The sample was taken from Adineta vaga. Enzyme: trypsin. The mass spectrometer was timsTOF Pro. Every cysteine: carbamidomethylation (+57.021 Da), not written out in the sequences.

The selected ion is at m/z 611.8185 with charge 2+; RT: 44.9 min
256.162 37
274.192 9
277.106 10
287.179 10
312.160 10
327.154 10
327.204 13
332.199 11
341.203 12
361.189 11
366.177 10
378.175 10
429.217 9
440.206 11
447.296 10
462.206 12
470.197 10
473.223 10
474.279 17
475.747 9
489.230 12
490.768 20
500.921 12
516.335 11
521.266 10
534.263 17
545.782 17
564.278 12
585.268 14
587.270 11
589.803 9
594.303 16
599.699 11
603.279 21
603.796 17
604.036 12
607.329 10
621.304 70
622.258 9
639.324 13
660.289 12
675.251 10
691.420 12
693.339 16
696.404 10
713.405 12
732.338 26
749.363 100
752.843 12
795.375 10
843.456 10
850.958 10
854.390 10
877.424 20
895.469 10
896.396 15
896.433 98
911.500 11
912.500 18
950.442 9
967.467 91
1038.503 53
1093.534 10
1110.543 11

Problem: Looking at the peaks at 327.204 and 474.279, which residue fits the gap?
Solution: The two peaks differ by 147.075; this matches phenylalanine (F), residue mass 147.068.

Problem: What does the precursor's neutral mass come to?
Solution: Neutral mass: 1221.622 Da; formula: (m/z − 1.00728) × 2.

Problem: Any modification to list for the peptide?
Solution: Modifications to report: none.

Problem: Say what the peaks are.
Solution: 256.162 (b3) | 274.192 (y2) | 327.204 (b4) | 361.189 (AAAF internal) | 366.177 (y6-H2O^2) | 440.206 (y7-NH3^2) | 474.279 (b5) | 534.263 (y4) | 621.304 (y5) | 732.338 (y6-NH3) | 749.363 (y6) | 896.433 (y7) | 950.442 (y8-NH3) | 967.467 (y8) | 1038.503 (y9)

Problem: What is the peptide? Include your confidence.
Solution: LAAAFQSMEVR, 99%

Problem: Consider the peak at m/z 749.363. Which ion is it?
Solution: At m/z 749.363: y6, corresponding to the last 6 residues (QSMEVR), charge 1+.

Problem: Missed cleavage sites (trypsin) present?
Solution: None present.